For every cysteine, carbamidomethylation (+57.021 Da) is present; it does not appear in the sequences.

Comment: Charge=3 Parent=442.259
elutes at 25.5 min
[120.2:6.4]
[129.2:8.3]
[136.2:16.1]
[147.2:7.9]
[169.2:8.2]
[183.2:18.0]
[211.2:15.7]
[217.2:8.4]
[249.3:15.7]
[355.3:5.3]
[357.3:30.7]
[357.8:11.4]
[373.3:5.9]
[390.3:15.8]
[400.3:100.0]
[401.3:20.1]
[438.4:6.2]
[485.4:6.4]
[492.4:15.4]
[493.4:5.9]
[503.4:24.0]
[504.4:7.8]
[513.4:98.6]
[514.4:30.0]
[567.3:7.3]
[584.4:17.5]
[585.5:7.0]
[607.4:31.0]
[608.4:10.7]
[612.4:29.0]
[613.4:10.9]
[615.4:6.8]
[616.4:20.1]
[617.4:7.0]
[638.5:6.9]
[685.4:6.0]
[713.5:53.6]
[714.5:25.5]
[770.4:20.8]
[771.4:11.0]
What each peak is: 400.3 b3 | 513.4 b4 | 713.5 y6 | 357.3 y6²⁺ | 514.4 b4+i | 612.4 b5 | 714.5 y6+i | 503.4 y4 | 401.3 b3+i | 616.4 y5 | 390.3 y3 | 613.4 b5+i | 129.2 a1 or y1-H2O | 147.2 y1 | 504.4 y4+i | 617.4 y5+i | 373.3 y3-NH3 | 355.3 b6²⁺
ID: RQDLVPLLNEK
Est. probability: 0.99
Other candidates: none
Mods: none
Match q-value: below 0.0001
Species: Nitrosopumilus maritimus
Measured neutral mass: 1323.755 Da
Order not fixed by the main ion series: R1-D3, N9-E10

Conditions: The sample was obtained from Nitrosopumilus maritimus SCM1. Experimental condition: strain: SCM1; material: whole cells; medium: trace metal clean medium with 1 mM ammonia. The proteins underwent trypsin digestion. Source instrument: Orbitrap Fusion. Fragment m/z values are accurate only to about 0.5.